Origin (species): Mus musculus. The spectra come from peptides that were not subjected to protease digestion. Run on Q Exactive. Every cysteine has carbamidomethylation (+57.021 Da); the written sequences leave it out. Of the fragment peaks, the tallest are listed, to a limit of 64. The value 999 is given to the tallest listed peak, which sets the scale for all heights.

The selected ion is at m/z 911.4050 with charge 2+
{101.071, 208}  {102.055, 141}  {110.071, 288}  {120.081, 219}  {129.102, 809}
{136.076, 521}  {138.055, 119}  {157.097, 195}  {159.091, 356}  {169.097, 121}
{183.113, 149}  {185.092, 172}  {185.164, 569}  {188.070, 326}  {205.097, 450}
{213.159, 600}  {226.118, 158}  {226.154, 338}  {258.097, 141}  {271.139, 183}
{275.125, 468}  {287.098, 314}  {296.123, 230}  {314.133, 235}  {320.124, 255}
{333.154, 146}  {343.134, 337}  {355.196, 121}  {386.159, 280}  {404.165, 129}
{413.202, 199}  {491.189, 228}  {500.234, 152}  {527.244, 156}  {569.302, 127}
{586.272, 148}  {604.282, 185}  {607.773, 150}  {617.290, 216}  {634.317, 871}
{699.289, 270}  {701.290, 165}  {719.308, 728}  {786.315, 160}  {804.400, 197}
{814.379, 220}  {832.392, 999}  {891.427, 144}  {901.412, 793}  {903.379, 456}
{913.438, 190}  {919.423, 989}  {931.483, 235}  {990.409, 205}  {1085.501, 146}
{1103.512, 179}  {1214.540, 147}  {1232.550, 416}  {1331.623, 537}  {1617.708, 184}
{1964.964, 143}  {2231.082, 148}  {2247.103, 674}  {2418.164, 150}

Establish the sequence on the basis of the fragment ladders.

With m/z 911.4050 and charge 2+, the precursor has a neutral mass of 1820.795 Da.

The y series goes from the C-terminus, and its starting value is water plus a proton (19.018):
y1 205.097: +186.079 = W
y2 320.124: +115.027 = D
y4 491.189: +171.065 = a gap (could be G + N, in either order)
y(n) 903.379: +412.190 = an unassigned stretch
y(n) 990.409: +87.030 = S
Whole peptide (MH+) minus the last y ion: 831.39 = an unassigned stretch

b series, read from the N-terminus, starting from a proton (1.007):
b2 275.125: +274.118 = possibly H + H
b3 404.165: +129.040 = E
b5 604.282: +200.117 = a gap (could be L/I + S, or T + V, in either order)
b6 719.308: +115.026 = D
b7 832.392: +113.084 = L/I
b8 919.423: +87.031 = S
b10 1103.512: +184.089 = a gap (could be P + S, in either order)
b11 1232.550: +129.038 = E
b12 1331.623: +99.073 = V
b(n) 1617.708: +286.085 = an unassigned stretch
Taking water and the last b ion from MH+ leaves 186.08 = W

Together the steps give [gap 274.118]E[gap 200.117]DLS[gap 184.089]EV[gap 171.065]DW, with each open stretch written as its mass. I and L are not distinguished.

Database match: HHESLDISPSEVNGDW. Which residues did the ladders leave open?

274.118 Da is HH, whose residues add up to 274.118.
200.117 Da is SL, whose residues add up to 200.116.
184.089 Da is PS, whose residues add up to 184.085.
171.065 Da is NG, whose residues add up to 171.064.
Its calculated mass is 1820.797 Da, and the precursor gives 1820.795.

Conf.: 99%
Labelled peaks:
205.097  y1 +W
320.124  y2 +D
491.189  y4 +NG
903.379  y8
990.409  y9 +S
275.125  b2 +HH
404.165  b3 +E
604.282  b5 +SL
719.308  b6 +D
832.392  b7 +I
919.423  b8 +S
1103.512  b10 +PS
1232.550  b11 +E
1331.623  b12 +V
1617.708  b15 +NGD
386.159  b3-H2O
586.272  b5-H2O
814.379  b7-H2O
901.412  b8-H2O
1085.501  b10-H2O
1214.540  b11-H2O
607.773  b11-H2O++
804.400  a7
891.427  a8
157.097  int. SP-CO
185.092  int. SP
271.139  int. VNG
287.098  int. NGD
296.123  int. PSE-H2O
314.133  int. PSE
413.202  int. DISP
527.244  int. PSEVN
102.055  imm E
110.071  imm H
159.091  imm W